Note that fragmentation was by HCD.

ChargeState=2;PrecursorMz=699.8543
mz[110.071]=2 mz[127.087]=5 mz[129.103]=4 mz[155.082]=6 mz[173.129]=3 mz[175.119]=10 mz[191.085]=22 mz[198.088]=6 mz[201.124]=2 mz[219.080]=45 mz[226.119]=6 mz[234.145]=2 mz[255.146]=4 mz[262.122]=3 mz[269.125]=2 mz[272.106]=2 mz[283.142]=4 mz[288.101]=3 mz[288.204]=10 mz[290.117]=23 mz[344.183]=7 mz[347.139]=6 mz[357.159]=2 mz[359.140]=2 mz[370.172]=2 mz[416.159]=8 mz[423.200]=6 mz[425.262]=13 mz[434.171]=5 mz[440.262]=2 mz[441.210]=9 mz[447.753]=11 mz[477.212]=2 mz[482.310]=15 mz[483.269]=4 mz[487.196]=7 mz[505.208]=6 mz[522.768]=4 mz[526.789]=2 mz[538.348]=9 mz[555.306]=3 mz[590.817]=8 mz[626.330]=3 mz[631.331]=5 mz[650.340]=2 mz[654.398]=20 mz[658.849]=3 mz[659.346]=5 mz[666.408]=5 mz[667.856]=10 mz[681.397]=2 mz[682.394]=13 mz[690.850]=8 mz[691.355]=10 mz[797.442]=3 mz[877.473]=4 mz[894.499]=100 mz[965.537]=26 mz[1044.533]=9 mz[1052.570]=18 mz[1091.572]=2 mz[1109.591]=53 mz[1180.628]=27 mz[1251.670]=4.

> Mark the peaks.
- 175.119: y1
- 288.204: y2
- 425.262: y3
- 538.348: y4
- 666.408: y5
- 797.442: y6
- 894.499: y7
- 447.753: y7++
- 965.537: y8
- 483.269: y8++
- 1052.570: y9
- 526.789: y9++
- 1109.591: y10
- 1180.628: y11
- 590.817: y11++
- 1251.670: y12
- 626.330: y12++
- 219.080: b2
- 290.117: b3
- 347.139: b4
- 434.171: b5
- 505.208: b6
- 877.473: y7-NH3
- 1091.572: y10-H2O
- 155.082: b2-CH4SO
- 226.119: b3-CH4SO
- 272.106: b3-H2O
- 283.142: b4-CH4SO
- 370.172: b5-CH4SO
- 416.159: b5-H2O
- 441.210: b6-CH4SO
- 487.196: b6-H2O
- 191.085: a2
- 262.122: a3
- 477.212: a6
- 667.856: prec-CH4SO++
- 690.850: prec-H2O++
- 357.159: internal-PMQ
- 110.071: immonium H
- 691.355: prec-H2O++ M+1

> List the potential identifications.
M[Oxidation]AAGSAPMQLHLR - almost certain

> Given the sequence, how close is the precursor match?
Since the calculated m/z is 699.8527, the error works out to +2.3 ppm.

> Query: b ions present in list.
b2, b3, b4, b5 and b6.

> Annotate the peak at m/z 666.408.
Ion: y5. m/z: 666.408. Corresponds to the last 5 residues (QLHLR), charge 1+.

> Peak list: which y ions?
y1, y2, y3, y4, y5, y6, y7, y8, y9, y10, y11 and y12.